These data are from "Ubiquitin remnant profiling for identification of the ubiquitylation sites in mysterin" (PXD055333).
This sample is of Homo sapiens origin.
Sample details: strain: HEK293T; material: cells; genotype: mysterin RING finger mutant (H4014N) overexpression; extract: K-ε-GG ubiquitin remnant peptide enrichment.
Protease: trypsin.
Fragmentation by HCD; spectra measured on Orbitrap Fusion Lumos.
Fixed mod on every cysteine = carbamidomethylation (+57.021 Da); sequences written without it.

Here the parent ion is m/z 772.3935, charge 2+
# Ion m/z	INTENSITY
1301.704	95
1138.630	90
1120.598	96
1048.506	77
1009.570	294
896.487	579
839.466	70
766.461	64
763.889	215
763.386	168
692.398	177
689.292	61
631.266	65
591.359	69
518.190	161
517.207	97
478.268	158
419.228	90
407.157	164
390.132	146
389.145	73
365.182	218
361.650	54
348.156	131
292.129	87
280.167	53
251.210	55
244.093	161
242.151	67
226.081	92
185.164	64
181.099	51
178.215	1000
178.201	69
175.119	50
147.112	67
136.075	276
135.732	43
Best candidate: QDYQLGFTLIW[+31.9898]K
Confidence in the match: good, 90%
Mass error: +0.4 ppm
Cleavages seen: 9 of 11
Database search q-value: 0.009
From protein: Aminoacyl tRNA synthase complex-interacting multifunctional protein 2 (AIMP2, Q13155)
Protein positions: 179-190
Protein's organism: Homo sapiens
Marked peaks: imm Y at 136.075, y1 at 147.112, b2-H2O at 226.081, QL internal at 242.151, b2 at 244.093, YQ internal at 292.129, y2-NH3 at 348.156, y2 at 365.182, b3-H2O at 389.145, b3-NH3 at 390.132, b3 at 407.157, LGFT internal at 419.228, y3 at 478.268, b4-H2O at 517.207, b4-NH3 at 518.190, b5-NH3 at 631.266, y5 at 692.398, p-H2O++ at 763.386, p-H2O++ isotope at 763.889, y6 at 839.466, y7 at 896.487, y8 at 1009.570, b9-H2O at 1048.506, y9-NH3 at 1120.598